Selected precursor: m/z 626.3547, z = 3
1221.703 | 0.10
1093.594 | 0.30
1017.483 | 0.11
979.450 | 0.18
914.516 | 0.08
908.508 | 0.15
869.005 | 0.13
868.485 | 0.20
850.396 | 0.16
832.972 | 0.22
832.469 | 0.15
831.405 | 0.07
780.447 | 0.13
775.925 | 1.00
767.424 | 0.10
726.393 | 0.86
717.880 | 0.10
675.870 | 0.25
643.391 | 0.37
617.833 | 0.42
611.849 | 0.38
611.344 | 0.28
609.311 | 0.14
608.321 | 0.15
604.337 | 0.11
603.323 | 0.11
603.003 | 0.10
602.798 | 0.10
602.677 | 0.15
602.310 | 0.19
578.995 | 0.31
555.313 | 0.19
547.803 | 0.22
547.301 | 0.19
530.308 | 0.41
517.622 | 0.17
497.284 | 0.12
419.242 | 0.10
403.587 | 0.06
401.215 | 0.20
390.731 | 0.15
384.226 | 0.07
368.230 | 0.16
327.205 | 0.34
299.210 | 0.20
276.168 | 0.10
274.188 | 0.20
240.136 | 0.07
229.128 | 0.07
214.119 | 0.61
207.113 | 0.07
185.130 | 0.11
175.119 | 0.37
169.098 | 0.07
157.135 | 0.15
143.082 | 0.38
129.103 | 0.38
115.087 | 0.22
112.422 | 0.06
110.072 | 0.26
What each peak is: y1+ +R at 175.12, y5+ at 530.31, y6+ +L at 643.39, y7+ +H at 780.45, y7++ at 390.73, y8++ +G at 419.24, y9+ +A at 908.51, y12+ +GGA at 1093.59, y12++ at 547.30, y13+ +K at 1221.70, y13++ at 611.34, y14++ +E at 675.87, y15++ +T at 726.39, y16++ +V at 775.93, y17++ +I at 832.47, y17+++ at 555.31, y18+++ +A at 579.00, y19+++ +A at 602.68, b2+ +AA at 143.08, b3+ +A at 214.12, b4+ +I at 327.21, b14++ at 617.83, y2-NH3+ at 229.13, y15-NH3++ at 717.88, b8-NH3+ at 767.42, b8-NH3++ at 384.23, b14-NH3++ at 609.31, a2+ at 115.09, a4+ at 299.21, AI-CO internal at 157.14, AI internal at 185.13, imm H at 110.07, y12++ iso1 at 547.80, y13++ iso1 at 611.85, y17++ iso1 at 832.97
Top candidate: AAAIVTEKGGAAGHLANVAR (very high)
PTMs: none; Theoretical neutral mass: 1876.0279 Da; Mass error: +7.7 ppm; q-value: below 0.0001; From protein: Phosphoenolpyruvate synthase (C3Y92_01910, A0A4P6HTA3); Protein positions: 512-531

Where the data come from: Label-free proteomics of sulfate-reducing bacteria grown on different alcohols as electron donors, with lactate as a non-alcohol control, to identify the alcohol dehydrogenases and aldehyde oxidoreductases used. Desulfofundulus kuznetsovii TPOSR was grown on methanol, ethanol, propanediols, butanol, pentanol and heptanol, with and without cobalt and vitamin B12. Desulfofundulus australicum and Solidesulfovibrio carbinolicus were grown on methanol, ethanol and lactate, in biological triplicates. Conditions of this sample: material: cells; genotype: wild type; treatment: electron donor: ethanol; dose: 20 mM; medium: sulfate basal medium with cobalt and vitamin B12; time: mid-exponential phase. The digesting enzyme was trypsin. Instrument: Orbitrap Exploris 480; fragmentation: HCD.